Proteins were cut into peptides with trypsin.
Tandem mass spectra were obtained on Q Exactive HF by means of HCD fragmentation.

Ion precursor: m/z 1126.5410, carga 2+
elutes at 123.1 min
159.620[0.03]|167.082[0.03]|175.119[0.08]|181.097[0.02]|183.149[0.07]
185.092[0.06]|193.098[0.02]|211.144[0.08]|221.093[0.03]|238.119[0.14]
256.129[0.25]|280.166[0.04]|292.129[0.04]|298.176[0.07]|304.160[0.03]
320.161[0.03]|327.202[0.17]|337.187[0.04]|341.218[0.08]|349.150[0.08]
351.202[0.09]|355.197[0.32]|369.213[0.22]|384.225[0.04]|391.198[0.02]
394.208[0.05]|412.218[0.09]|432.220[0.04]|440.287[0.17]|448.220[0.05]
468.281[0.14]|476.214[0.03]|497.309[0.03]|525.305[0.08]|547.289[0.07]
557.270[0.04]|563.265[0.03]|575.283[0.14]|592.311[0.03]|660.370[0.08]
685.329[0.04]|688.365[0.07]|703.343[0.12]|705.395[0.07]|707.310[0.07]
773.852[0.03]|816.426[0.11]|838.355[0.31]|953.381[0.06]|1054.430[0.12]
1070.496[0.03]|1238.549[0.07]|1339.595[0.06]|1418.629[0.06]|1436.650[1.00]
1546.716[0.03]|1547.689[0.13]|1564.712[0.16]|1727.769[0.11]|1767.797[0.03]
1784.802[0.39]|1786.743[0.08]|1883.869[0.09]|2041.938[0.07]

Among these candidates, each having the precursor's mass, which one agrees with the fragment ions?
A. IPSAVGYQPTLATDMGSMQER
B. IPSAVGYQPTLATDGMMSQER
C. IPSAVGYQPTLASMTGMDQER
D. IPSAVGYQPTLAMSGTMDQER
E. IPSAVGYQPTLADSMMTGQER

Option A.

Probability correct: 0.99
Identified fragments:
mz,ion
175.119,y1+
304.160,y2+
432.220,y3+
563.265,y4+
707.310,y6+
838.355,y7+
953.381,y8+
1054.430,y9+
1238.549,y11+
1339.595,y12+
1436.650,y13+
1564.712,y14+
1727.769,y15+
1784.802,y16+
1883.869,y17+
2041.938,y19+
211.144,b2+
298.176,b3+
369.213,b4+
468.281,b5+
525.305,b6+
688.365,b7+
816.426,b8+
1418.629,y13-H2O+
1547.689,y14-NH3+
773.852,y14-H2O++
280.166,b3-H2O+
351.202,b4-H2O+
183.149,a2+
341.218,a4+
440.287,a5+
497.309,a6+
660.370,a7+
167.082,internal PS-H2O
185.092,internal PS
193.098,internal GY-CO
221.093,internal GY
238.119,internal PSA-H2O
256.129,internal PSA
292.129,internal YQ
320.161,internal VGY
349.150,internal GYQ
355.197,internal PSAV
391.198,internal AVGY
412.218,internal PSAVG
448.220,internal VGYQ
575.283,internal PSAVGY